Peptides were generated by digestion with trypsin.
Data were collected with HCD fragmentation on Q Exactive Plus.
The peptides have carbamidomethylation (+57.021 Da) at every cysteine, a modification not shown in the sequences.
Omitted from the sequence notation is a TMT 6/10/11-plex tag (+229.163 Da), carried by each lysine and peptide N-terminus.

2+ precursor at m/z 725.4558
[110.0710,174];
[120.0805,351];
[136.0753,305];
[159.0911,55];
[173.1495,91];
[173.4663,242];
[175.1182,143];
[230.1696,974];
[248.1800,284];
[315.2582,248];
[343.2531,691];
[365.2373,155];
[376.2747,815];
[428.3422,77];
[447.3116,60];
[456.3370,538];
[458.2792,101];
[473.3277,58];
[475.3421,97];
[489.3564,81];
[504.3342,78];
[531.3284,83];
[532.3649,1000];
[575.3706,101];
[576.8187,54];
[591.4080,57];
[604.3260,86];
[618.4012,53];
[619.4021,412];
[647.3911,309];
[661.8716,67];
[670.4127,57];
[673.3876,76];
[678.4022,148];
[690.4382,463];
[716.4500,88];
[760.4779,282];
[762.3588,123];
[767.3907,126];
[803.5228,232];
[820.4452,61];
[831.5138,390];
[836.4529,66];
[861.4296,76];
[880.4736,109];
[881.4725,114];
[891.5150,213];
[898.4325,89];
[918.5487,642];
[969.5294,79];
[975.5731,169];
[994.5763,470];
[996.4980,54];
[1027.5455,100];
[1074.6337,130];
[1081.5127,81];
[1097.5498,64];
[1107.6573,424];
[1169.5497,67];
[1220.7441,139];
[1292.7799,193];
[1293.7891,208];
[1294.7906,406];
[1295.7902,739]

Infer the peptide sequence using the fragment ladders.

The precursor at m/z 725.4558 with charge 2+ has a neutral mass of 1448.897 Da.

The y series is read from the C-terminus and starts from water plus a proton (19.018):
y1 376.2747: +357.2569 = K(+229.16)
y2 475.3421: +99.0674 = V
y3 532.3649: +57.0228 = G
y4 647.3911: +115.0262 = D
y5 760.4779: +113.0868 = L/I
y6 831.5138: +71.0359 = A
y7 994.5763: +163.0625 = Y
y8 1107.6573: +113.0810 = L/I
Gap from the last y ion to MH+: 342.25 = L/I with the terminal +229.16

b ions read from the N-terminal end; the starting point is a proton (1.007):
b1 343.2531: +342.2458 = L/I with the terminal +229.16
b2 456.3370: +113.0839 = L/I
b3 619.4021: +163.0651 = Y
b4 690.4382: +71.0361 = A
b5 803.5228: +113.0846 = L/I
b6 918.5487: +115.0259 = D
b7 975.5731: +57.0244 = G
b8 1074.6337: +99.0606 = V
Last b -> MH+ - H2O (whole peptide): 357.26 = K(+229.16)

The spectrum matches LLYAIDGVK, whose calculated mass is 1448.901 Da. Note that the steps do not separate L from I.

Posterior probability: 0.99
Fragment matches:
mz,ion
136.0753,immonium Y
230.1696,intact tag
315.2582,a1
343.2531,b1
376.2747,y1
428.3422,a2
456.3370,b2
475.3421,y2
532.3649,y3
591.4080,a3
619.4021,b3
647.3911,y4
690.4382,b4
716.4500,precursor-18^2
760.4779,y5
803.5228,b5
831.5138,y6
918.5487,b6
975.5731,b7
994.5763,y7
1074.6337,b8
1107.6573,y8